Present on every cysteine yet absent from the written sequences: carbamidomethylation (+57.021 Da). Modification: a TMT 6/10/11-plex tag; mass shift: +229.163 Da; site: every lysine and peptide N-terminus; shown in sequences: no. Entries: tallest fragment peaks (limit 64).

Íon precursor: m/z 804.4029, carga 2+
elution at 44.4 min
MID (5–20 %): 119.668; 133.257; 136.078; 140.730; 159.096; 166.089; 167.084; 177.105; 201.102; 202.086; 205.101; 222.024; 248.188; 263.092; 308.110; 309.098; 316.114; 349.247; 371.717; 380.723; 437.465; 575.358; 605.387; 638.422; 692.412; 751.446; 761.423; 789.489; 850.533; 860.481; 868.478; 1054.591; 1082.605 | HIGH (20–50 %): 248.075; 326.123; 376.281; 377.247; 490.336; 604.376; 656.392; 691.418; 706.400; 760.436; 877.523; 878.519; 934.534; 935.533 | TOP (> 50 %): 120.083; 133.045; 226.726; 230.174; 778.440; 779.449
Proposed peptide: FLNSSVGFGGSCF - near certain, 99%
Modifications: only the fixed ones | Explained intensity: 57% | Cleavages seen: 9 of 12 | Neutral mass: 1606.791 Da | Order not shown by the fragments: F8-S11
Fragment matches:
166.089,y(1)
326.123,y(2)
377.247,b(1)
490.336,b(2)
604.376,b(3)
691.418,b(4)
778.440,b(5)
877.523,b(6)
934.534,b(7)
308.110,y(2)-H2O
760.436,b(5)-H2O
761.423,b(5)-NH3
860.481,b(6)-NH3
349.247,a(1)
202.086,GGS internal
120.083,imm F
133.045,imm C(cam)
230.174,whole tag
605.387,b(3)+i
692.412,b(4)+i
878.519,b(6)+i
935.533,b(7)+i

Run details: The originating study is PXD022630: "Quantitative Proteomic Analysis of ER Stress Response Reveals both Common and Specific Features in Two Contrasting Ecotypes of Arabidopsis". Sample species: Arabidopsis thaliana. Sample details: material: whole seedlings. Cleavage enzyme: trypsin. Fragmentation by HCD; spectra measured on Q Exactive.